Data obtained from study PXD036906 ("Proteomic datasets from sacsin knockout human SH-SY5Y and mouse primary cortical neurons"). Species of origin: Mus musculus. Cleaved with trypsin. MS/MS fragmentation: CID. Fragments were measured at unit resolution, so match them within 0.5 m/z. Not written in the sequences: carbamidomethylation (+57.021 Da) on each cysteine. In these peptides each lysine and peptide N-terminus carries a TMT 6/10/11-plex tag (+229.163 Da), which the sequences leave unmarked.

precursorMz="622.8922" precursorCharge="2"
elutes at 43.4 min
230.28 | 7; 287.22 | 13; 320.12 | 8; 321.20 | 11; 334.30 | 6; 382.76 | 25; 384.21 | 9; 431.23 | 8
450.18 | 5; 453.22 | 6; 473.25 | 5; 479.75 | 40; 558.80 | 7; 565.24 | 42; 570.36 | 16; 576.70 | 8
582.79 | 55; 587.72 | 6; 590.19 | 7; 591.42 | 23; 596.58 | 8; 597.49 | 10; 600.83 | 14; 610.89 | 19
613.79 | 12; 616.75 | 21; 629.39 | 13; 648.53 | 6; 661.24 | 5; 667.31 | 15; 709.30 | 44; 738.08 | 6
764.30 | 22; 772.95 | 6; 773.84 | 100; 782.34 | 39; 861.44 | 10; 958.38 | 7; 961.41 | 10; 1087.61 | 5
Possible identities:
#1 GPPPPPPK (very strong)
Elemental formula: C54[13C]8H99N11[15N]2O13 | Theoretical neutral mass: 1243.7694 Da | Backbone bonds with an ion: 6 of 7 | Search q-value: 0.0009 | Observed mass: 1243.770 Da
Peak annotations:
473.25	y2
570.36	y3
667.31	y4
334.30	y4++
764.30	y5
382.76	y5++
861.44	y6
431.23	y6++
958.38	y7
479.75	y7++
287.22	b1
384.21	b2
453.22	a3
613.79	prec-H2O++